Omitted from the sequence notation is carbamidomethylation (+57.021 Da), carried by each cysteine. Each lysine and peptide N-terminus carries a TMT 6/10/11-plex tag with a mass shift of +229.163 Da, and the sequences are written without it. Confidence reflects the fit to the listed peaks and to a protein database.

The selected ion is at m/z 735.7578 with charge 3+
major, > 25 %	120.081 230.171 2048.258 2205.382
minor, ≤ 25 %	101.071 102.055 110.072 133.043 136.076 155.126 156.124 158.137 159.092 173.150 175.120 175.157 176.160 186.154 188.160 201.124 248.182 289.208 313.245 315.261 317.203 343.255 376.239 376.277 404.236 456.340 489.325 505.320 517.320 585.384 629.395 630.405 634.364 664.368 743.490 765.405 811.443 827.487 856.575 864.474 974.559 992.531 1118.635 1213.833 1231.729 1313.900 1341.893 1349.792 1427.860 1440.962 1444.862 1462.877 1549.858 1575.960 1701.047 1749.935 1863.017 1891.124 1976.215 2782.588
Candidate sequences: {"LLEAGNFICQALNRK": "99%"}
Formula: C92[13C]8H167N25[15N]2O26S; Mass error: +0.5 ppm; Protein's organism: Homo sapiens; Neutral mass: 2204.252 Da
Marked peaks: 101.071: Q immonium; 102.055: E immonium; 120.081: F immonium; 133.043: C(cam) immonium; 230.171: cleaved tag; 315.261: a1; 343.255: b1; 376.277: y1; 456.340: b2; 585.384: b3; 629.395: y3-NH3; 827.487: b6; 974.559: b7; 1118.635: y7; 1231.729: y8; 1549.858: y11; 1749.935: y13; 1863.017: y14

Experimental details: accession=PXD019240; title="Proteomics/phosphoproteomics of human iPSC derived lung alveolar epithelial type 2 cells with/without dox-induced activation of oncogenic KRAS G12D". Taxon: Homo sapiens. Conditions of this sample: strain: iPSC line with NKX2-1 GFP and SFTPC tdTomato reporters; material: iPSC-derived alveolar epithelial type 2 cells; genotype: doxycycline-inducible KRAS G12D in AAVS1; extract: whole proteome; tmt mix: doxycycline vs vehicle. The digesting enzyme was trypsin. Instrument: Q Exactive HF-X. Charge deconvolution was applied to those fragments whose charge was readable.